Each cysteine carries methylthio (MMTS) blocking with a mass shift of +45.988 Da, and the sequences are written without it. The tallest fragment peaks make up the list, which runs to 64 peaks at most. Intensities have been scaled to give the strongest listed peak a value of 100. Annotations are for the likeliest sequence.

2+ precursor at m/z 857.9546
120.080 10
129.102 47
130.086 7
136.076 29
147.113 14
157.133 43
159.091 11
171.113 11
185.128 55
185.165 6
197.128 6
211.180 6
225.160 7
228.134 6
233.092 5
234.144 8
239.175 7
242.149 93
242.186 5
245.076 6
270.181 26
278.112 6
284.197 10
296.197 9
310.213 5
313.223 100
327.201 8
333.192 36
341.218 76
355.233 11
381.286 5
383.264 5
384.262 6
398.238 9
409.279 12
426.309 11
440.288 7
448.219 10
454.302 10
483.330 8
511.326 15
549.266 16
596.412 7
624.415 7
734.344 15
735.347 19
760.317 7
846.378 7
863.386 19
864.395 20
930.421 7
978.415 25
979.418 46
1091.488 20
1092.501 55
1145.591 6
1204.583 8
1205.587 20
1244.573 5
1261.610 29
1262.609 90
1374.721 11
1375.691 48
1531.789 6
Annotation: [(147.113, "y1 +K"), (333.192, "y2 +W"), (448.219, "y3 +D"), (549.266, "y4 +T"), (734.344, "y6 +GQ"), (863.386, "y7 +E"), (978.415, "y8 +D"), (1204.583, "y10 +LI"), (1261.610, "y11 +G"), (185.128, "b2 +AL"), (242.149, "b3 +G"), (341.218, "b4 +V"), (454.302, "b5 +I"), (511.326, "b6 +G"), (129.102, "y1-H2O"), (130.086, "y1-NH3"), (1244.573, "y11-NH3"), (157.133, "a2"), (313.223, "a4"), (426.309, "a5"), (483.330, "a6"), (171.113, "internal LG"), (245.076, "internal DE"), (270.181, "internal LGV"), (284.197, "internal IGL"), (327.201, "internal GVIG"), (383.264, "internal LGVI"), (159.091, "Imm-W"), (864.395, "y7 isotope")]
First choice: ALGVIGLIDEGQTDWK
Confidence: confident
PTMs: none; Error: +0.5 ppm; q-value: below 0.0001; Protein: Inorganic pyrophosphatase (LOC103505878, A0A1S3CV85); Measured neutral mass: 1713.895 Da; Order not shown by the fragments: A1-L2, G11-Q12

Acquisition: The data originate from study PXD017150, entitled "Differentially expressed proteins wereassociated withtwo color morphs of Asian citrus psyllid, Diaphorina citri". Organism: Diaphorina citri. Enzyme used for proteolysis: trypsin. Recorded on Q Exactive.